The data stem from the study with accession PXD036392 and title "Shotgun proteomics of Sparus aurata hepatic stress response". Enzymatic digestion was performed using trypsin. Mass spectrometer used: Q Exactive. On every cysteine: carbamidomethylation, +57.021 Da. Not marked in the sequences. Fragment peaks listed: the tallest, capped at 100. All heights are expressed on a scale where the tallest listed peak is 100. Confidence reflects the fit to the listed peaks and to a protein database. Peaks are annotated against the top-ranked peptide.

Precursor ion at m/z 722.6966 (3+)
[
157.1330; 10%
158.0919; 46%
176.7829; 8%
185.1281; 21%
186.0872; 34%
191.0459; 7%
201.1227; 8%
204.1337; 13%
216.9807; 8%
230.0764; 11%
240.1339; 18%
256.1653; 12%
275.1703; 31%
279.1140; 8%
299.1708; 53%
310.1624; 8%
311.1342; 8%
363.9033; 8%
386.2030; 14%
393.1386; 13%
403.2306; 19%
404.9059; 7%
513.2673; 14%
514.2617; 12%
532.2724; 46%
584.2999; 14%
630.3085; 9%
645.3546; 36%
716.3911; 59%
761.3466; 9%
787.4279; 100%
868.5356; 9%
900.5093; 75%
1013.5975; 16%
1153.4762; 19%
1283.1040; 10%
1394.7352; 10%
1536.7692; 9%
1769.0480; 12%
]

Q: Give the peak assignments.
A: y2 (204.13); y3 (275.17); y4 (403.23); y5 (532.27); y6 (645.35); y7 (716.39); y8 (787.43); y9 (900.51); y10 (1013.60); y14 (1536.77); b2 (186.09); b3 (299.17); b6 (630.31); b7 (761.35); b10 (1153.48); y4-NH3 (386.20); y5-H2O (514.26); a2 (158.09); int AI-CO (157.13); int AI (185.13); int ND (230.08); int IAA (256.17); int YND (393.14)

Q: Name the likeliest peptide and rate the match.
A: NAITTEMYNDIIAALEQAGK
Estimated probability: 0.99
Other possibilities: none found

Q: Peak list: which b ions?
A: b2, b3, b6, b7 and b10.

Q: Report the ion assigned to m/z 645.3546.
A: That's y6 at m/z 645.3546, in other words the last 6 residues (LEQAGK), charge 1+.

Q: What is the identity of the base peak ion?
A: m/z 787.4279 = y8; the last 8 residues (AALEQAGK), charge 1+.